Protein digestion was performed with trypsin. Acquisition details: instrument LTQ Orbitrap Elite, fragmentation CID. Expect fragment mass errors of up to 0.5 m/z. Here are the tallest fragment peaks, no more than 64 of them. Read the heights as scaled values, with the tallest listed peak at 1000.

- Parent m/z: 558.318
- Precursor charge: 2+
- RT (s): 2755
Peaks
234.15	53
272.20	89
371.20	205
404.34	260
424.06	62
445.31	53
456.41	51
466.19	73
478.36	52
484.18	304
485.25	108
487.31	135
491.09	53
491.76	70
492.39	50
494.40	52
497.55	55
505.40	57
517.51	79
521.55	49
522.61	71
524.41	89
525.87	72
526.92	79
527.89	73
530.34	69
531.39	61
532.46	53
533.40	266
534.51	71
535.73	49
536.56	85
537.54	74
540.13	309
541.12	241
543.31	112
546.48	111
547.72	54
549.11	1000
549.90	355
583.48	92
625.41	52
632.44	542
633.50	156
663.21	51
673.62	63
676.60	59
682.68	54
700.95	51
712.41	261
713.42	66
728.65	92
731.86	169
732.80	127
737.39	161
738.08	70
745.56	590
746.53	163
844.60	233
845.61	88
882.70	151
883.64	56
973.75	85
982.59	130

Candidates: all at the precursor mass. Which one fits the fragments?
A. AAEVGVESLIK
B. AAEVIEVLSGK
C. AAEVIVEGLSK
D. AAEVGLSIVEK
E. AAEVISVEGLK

Answer: C
In terms of matched b and y ions, the counts are 8 for A, 11 for B, 15 for C, 8 for D and 9 for E.

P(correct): 99%
Ions assigned: 549.11 parent-H2O++, 745.56 y7, 632.44 y6, 484.18 b5, 533.40 y5, 712.41 b7, 404.34 y4, 844.60 y8, 371.20 b4, 746.53 y7 iso1, 633.50 y6 iso1, 882.70 b9, 487.31 y9++, 485.25 b5 iso1, 583.48 b6, 272.20 b3, 845.61 y8 iso1, 973.75 y9, 534.51 y5 iso1, 713.42 b7 iso1, 883.64 b9 iso1, 234.15 y2, 456.41 a5